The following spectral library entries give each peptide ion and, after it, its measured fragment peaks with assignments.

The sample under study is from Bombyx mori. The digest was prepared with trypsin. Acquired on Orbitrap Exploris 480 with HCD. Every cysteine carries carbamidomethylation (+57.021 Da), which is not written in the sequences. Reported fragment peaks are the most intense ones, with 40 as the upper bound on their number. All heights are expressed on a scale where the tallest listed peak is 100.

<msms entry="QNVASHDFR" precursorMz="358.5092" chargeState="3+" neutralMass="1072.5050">
<productMz>112.087 120.081 129.102 130.086 136.076 141.102 143.118 147.113 158.092 169.097 175.119 181.061 186.124 197.103 199.181 225.099 226.081 251.077 253.093 279.072 280.129 287.641 288.008 297.156 311.182 322.188 324.164 331.156 341.018 341.195 342.179 366.675 394.100 437.215 464.226 475.264 574.273 604.307 661.308 732.344</productMz>
<h>8 7 29 14 12 12 8 21 11 8 67 15 16 10 8 28 9 7 10 10 33 58 8 8 8 100 10 42 42 16 13 24 8 44 8 8 17 9 16 16</h>
<label>"imm R-NH3" "imm F" "" "" "" "" "" "" "y1-NH3+" "" "y1+" "" "" "" "" "b2-H2O+" "b2-NH3+" "" "internal HD" "" "" "y4++" "" "" "" "y2+" "b3-H2O+" "y5++" "" "" "b3+" "y6++" "" "y3+" "y8-H2O++" "" "y4+" "" "y5+" "y6+"</label>
</msms>
Certainty: 0.99